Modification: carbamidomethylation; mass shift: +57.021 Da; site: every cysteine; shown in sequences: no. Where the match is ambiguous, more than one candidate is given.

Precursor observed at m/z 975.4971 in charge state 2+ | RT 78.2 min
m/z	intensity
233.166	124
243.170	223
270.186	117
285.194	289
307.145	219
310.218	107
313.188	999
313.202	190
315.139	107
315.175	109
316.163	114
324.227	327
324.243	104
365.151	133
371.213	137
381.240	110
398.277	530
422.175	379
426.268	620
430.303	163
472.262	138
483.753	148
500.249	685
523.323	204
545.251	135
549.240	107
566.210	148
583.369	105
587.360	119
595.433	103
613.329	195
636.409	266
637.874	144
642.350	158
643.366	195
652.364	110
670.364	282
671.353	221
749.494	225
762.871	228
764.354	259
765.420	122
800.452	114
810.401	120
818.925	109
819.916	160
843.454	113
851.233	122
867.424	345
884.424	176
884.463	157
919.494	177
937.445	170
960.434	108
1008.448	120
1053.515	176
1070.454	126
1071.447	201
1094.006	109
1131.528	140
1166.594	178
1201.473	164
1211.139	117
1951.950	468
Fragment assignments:
285.194 → a4
307.145 → y2
313.188 → b4
324.227 → internal IPL
398.277 → a5
422.175 → y3
426.268 → b5
523.323 → b6
636.409 → b7
749.494 → b8
762.871 → y12(2+)
810.401 → y13-H2O(2+)
1070.454 → y8
Candidates: {"AIGAIPLLMGEYWIDCK": 0.50, "AIGALPLLMGEYWIDCK": 0.50}
Mass alone cannot separate the I and L versions.
Neutral mass: 1948.980 Da

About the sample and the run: The study characterises the host–parasite interface between Ligula intestinalis plerocercoids and their fish host, the common bream. Proteomes of tegumental washes from the parasite surface and of body cavity washes from infected and uninfected bream were compared, with each sample run in duplicate. Washes in PBS with protease inhibitors; SDS lysis, TCEP reduction, chloroacetamide alkylation, S-Trap trypsin digestion; nano-LC on Aurora C18 column, 70-min gradient; timsTOF Pro positive-mode DDA-PASEF. The sample: extract: PBS wash with protease inhibitors. Cleavage enzyme: trypsin. Mass spectrometer used: timsTOF Pro.